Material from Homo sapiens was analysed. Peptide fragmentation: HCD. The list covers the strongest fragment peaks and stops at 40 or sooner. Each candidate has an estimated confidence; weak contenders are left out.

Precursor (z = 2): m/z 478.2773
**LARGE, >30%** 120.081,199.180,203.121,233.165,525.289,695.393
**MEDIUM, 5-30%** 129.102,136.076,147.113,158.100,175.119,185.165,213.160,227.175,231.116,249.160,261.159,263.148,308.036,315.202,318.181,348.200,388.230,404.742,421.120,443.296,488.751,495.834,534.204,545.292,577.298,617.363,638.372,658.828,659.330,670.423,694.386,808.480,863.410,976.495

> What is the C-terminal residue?
R (arginine).

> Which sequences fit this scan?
{"FLGLHNVR": 0.99}

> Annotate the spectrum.
175.12: y1
388.23: y3
525.29: y4
263.15: y4++
638.37: y5
695.39: y6
348.20: y6++
808.48: y7
404.74: y7++
261.16: b2
318.18: b3
233.17: a2
120.08: Imm-F

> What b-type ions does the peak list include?
b2 and b3.

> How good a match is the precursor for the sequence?
Expected m/z 478.2772; deviation +0.1 ppm.

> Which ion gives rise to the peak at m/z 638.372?
The peak at m/z 638.372 is y5: the last 5 residues (LHNVR), charge 1+.